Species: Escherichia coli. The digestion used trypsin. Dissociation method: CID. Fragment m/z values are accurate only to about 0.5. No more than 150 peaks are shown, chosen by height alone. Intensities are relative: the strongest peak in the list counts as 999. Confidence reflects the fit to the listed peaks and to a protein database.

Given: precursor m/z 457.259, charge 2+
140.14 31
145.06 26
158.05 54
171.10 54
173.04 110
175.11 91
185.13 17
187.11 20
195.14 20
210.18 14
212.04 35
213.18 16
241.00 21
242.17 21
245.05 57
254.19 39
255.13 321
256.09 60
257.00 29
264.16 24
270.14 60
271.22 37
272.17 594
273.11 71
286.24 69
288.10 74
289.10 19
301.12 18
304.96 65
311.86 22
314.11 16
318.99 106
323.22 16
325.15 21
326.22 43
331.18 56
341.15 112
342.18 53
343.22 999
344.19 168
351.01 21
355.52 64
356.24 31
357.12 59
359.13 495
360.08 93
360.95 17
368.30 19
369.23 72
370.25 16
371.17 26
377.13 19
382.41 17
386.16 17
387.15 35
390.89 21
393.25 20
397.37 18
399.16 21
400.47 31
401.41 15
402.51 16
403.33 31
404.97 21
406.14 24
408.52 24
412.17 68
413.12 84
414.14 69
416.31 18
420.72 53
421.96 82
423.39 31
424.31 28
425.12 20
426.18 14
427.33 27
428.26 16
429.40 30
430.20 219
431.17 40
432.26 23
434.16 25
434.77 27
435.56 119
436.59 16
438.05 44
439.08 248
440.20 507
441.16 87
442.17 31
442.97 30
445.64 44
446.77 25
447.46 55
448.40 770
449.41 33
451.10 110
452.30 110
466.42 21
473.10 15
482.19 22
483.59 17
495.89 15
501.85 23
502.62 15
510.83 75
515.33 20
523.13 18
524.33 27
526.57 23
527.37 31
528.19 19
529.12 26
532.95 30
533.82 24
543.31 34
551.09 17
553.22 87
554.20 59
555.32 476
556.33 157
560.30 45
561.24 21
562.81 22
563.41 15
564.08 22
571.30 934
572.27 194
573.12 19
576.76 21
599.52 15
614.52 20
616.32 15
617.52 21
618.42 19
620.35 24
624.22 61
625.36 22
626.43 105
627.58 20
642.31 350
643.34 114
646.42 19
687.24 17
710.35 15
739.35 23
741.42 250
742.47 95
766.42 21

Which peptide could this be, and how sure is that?
ATDAVIAPR (99%)

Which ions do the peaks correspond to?
m/z 145.06: a2
m/z 173.04: b2
m/z 175.11: y1
m/z 254.19: y2-H2O
m/z 255.13: y2-NH3
m/z 270.14: b3-H2O
m/z 272.17: y2
m/z 288.10: b3
m/z 326.22: y3-NH3
m/z 341.15: b4-H2O
m/z 343.22: y3
m/z 359.13: b4
m/z 360.08: b4+i
m/z 421.96: y8^2
m/z 430.20: a5
m/z 440.20: b5-H2O
m/z 441.16: b5-H2O+i
m/z 448.40: precursor-H2O^2
m/z 553.22: b6-H2O
m/z 555.32: y5
m/z 556.33: y5+i
m/z 571.30: b6
m/z 572.27: b6+i
m/z 626.43: y6
m/z 627.58: y6+i
m/z 642.31: b7
m/z 643.34: b7+i
m/z 739.35: b8
m/z 741.42: y7
m/z 742.47: y7+i

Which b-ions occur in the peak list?
b2, b3, b4, b6, b7 and b8.

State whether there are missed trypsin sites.
Zero missed sites.